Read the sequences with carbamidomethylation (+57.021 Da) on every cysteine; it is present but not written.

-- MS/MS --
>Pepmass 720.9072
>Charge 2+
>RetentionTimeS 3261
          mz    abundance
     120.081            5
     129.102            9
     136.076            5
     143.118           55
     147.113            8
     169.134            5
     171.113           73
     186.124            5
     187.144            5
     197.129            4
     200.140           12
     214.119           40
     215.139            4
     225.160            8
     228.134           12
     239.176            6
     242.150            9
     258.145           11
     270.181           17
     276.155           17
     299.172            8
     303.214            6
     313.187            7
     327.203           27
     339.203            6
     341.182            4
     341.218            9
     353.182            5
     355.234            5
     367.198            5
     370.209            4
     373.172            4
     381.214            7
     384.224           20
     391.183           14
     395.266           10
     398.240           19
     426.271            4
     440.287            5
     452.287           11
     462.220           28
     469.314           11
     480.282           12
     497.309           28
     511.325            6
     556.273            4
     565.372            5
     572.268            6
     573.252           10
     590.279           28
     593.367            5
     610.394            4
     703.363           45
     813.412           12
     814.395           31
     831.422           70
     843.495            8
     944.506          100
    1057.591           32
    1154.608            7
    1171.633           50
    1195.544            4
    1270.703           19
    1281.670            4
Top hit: AVVNLIQLQADEK (prob. 0.99)
Mods: none; Chemical formula: C63H109N17O21; Precursor mass error: +1.0 ppm; Intensity explained: 85%; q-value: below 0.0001; Neutral mass: 1439.800 Da
Explained peaks: 147.113 = y1, 276.155 = y2, 391.183 = y3, 462.220 = y4, 590.279 = y5, 703.363 = y6, 831.422 = y7, 944.506 = y8, 1057.591 = y9, 1171.633 = y10, 1270.703 = y11, 171.113 = b2, 270.181 = b3, 384.224 = b4, 497.309 = b5, 610.394 = b6, 129.102 = y1-H2O, 258.145 = y2-H2O, 373.172 = y3-H2O, 572.268 = y5-H2O, 573.252 = y5-NH3, 813.412 = y7-H2O, 814.395 = y7-NH3, 1154.608 = y10-NH3, 367.198 = b4-NH3, 480.282 = b5-NH3, 593.367 = b6-NH3, 143.118 = a2, 469.314 = a5, 186.124 = internal VN-CO, 200.140 = internal NL-CO, 214.119 = internal VN, 228.134 = internal NL, 242.150 = internal IQ, 313.187 = internal VVN, 327.203 = internal VNL, 341.218 = internal NLI, 355.234 = internal LIQ, 370.209 = internal QLQ, 426.271 = internal VVNL, 440.287 = internal VNLI

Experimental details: Species listed for the study: Sulfurospirillum multivorans and Sulfurospirillum cavolei NBRC 109482. Experimental condition: material: cells; extract: crude extract, short SDS gel cleanup. Digestion: trypsin. Mass spectrometer: Orbitrap Fusion. Fragmentation method: HCD.